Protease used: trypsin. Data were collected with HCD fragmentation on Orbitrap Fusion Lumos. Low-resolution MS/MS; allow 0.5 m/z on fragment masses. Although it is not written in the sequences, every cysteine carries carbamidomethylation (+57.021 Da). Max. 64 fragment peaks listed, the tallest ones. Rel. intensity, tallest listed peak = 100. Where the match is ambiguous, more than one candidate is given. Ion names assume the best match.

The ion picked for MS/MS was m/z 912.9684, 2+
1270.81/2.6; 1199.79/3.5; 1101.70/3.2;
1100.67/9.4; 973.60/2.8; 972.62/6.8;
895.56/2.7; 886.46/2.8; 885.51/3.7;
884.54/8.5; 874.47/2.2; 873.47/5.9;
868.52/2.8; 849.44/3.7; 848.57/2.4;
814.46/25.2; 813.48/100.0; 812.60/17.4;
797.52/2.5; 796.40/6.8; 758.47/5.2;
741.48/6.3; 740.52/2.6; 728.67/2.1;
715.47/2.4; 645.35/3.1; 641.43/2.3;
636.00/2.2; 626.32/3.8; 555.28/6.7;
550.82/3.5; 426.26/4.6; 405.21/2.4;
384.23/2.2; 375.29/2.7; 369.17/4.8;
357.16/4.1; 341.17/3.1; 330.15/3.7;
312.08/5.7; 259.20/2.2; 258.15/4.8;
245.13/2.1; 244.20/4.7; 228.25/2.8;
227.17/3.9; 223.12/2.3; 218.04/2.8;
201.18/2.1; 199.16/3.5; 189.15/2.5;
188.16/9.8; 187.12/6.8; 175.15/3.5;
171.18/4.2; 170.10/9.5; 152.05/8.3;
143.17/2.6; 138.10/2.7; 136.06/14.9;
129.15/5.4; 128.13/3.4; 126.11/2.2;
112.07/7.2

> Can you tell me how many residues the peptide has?
A total of 17 residues.

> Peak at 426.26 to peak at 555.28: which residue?
Gap 129.02: glutamate (E), residue mass 129.04.

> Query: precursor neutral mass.
The expression (m/z − 1.00728) × 2 evaluates to 1823.922 Da.

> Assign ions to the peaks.
375.29 y(3) +PMK, 645.35 y(5) +NR, 758.47 y(6) +L, 873.47 y(7) +D, 972.62 y(8) +V, 1100.67 y(9) +K, 550.82 y(9)^2, 1199.79 y(10) +V, 1270.81 y(11) +A, 636.00 y(11)^2, 112.07 b(1) +(-17.03)-Q, 369.17 b(4) +AGE, 426.26 b(5) +G, 555.28 b(6) +E, 626.32 b(7) +A, 129.15 y(1)-H2O, 357.16 y(3)-H2O, 740.52 y(6)-H2O, 741.48 y(6)-NH3, 223.12 b(3)-NH3, 341.17 a(4), 874.47 y(7)+i, 973.60 y(8)+i, 1101.70 y(9)+i

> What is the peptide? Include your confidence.
(-17.03)-QAGEGEAVKVDLNRPMK
Estimated probability: 99%